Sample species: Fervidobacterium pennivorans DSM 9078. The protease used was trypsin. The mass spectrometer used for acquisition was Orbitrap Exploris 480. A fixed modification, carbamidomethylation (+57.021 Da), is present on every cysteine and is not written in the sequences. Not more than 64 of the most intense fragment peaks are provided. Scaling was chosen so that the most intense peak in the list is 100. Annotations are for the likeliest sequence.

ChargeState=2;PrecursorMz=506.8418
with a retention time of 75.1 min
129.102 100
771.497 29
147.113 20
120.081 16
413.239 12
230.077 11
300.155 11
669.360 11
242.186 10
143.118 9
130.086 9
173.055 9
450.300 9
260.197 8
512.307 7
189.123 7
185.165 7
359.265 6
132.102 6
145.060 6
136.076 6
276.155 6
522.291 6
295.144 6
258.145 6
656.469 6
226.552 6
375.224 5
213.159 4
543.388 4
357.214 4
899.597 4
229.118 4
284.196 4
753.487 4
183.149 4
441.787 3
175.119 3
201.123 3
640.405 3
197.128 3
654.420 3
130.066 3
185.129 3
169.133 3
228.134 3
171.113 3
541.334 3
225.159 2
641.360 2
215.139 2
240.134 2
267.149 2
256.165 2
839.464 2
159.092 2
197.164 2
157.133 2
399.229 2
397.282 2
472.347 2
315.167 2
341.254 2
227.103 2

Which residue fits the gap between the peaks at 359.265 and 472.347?
That is a gap of 113.082, so it matches leucine or isoleucine (L/I) (residue mass 113.084).

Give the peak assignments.
147.11 -> y1 +K, 260.20 -> y2 +L, 359.27 -> y3 +V, 472.35 -> y4 +I, 543.39 -> y5 +A, 656.47 -> y6 +I, 771.50 -> y7 +D, 899.60 -> y8 +K, 450.30 -> y8++, 242.19 -> b2 +LK, 357.21 -> b3 +D, 541.33 -> b5 +IA, 654.42 -> b6 +I, 753.49 -> b7 +V, 129.10 -> y1-H2O, 130.09 -> y1-NH3, 341.25 -> y3-H2O, 441.79 -> y8-NH3++, 225.16 -> b2-NH3, 284.20 -> AIV internal, 300.16 -> DIA internal, 397.28 -> IAIV internal, 413.24 -> DIAI internal

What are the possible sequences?
LKDIAIVLK (almost certain, 99%)

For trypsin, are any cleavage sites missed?
Count: 1. Location: after K2.

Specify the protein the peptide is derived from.
Cell division protein FtsA (Ferpe_0379, H9UAH6), residues 240 to 248.

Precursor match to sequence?
Referenced to the computed m/z of 506.8419, the error is -0.2 ppm.